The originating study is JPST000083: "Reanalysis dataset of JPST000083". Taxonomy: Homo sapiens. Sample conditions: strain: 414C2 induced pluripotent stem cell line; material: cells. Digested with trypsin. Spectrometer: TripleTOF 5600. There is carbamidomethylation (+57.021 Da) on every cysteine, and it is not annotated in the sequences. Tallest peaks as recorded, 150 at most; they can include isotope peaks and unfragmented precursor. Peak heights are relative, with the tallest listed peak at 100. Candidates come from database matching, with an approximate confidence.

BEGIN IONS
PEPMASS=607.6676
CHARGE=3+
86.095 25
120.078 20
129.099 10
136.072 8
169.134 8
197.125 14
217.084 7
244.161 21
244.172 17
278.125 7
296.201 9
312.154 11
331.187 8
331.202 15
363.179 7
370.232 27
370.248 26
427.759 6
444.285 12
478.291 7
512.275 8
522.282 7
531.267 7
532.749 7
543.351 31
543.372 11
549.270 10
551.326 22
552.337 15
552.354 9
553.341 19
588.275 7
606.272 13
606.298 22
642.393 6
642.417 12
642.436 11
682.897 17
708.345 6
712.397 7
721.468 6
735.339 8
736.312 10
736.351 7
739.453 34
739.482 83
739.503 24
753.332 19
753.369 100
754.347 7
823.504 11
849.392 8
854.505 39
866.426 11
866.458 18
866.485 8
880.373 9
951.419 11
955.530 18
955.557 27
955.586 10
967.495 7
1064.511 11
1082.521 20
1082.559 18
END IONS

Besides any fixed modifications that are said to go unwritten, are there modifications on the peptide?
Modifications to report: none.

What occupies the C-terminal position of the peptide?
Lysine, symbol K.

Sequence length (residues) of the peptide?
16 residues.

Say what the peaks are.
753.369 (b6) | 739.482 (y7) | 854.505 (y8) | 543.351 (y5) | 955.557 (y9) | 370.232 (y7^2+) | 86.095 (immonium L/I) | 244.161 (y2) | 1082.521 (b9) | 120.078 (immonium F) | 331.202 (y3) | 642.417 (y6) | 444.285 (y4) | 866.426 (b7) | 1064.511 (b9-H2O) | 549.270 (b4) | 296.201 (internal PVV) | 735.339 (b6-H2O) | 217.084 (internal TD) | 967.495 (b8) | 588.275 (b5-H2O) | 531.267 (b4-H2O) | 532.749 (b9-H2O^2+) | 427.759 (y8^2+) | 721.468 (y7-H2O)

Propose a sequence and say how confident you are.
KYEQGFITDPVVLSPK, probability 99%

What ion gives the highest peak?
m/z 753.369, ion b6, the first 6 residues (KYEQGF), charge 1+.